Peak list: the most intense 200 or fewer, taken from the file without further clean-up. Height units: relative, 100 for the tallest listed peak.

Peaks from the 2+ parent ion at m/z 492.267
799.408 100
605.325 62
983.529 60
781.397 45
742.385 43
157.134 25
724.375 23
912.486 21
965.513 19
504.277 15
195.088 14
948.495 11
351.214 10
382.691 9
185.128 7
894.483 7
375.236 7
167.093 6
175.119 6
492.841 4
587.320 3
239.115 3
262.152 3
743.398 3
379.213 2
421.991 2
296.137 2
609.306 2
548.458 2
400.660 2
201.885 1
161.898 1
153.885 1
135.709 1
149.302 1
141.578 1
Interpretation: ALGHTEISR 99%
PTMs: none | Molecular formula: C41H70N14O14 | Monoisotopic mass: 982.5196 Da | Share of listed intensity explained: 89% | Source protein: Ecotropic viral integration site 5 ortholog isoform X1 (LOC113495583, A0A7E5VPF0) | Position in protein: 793-801 | Species: Trichoplusia ni | Observed mass: 982.519 Da | Order not shown by the fragments: none
Fragment ions:
a2 157.134
int(GH-CO) 167.093
y1 175.119
b2 185.128
int(GH) 195.088
int(HT) 239.115
y2 262.152
int(GHT) 296.137
a4 351.214
y3 375.236
b4 379.213
y4 504.277
y5-H2O 587.320
y5 605.325
b6 609.306
y6-H2O 724.375
y6 742.385
y7-H2O 781.397
y7 799.408
y8-H2O 894.483
y8 912.486
precursor 983.529

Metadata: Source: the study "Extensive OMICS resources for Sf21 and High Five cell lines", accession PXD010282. The study covers Spodoptera frugiperda and Trichoplusia ni. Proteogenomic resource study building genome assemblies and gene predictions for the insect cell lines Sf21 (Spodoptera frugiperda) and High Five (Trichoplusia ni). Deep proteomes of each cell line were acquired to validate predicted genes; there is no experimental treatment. Sample details: strain: High Five; material: cells; extract: tryptic peptides, high pH reversed-phase prefractionated; method: MaxQuant Andromeda peak list, HCD FTMS. Proteolysis was carried out with trypsin. Processing: isotope clusters collapsed and converted to charge 1; other peaks left as measured.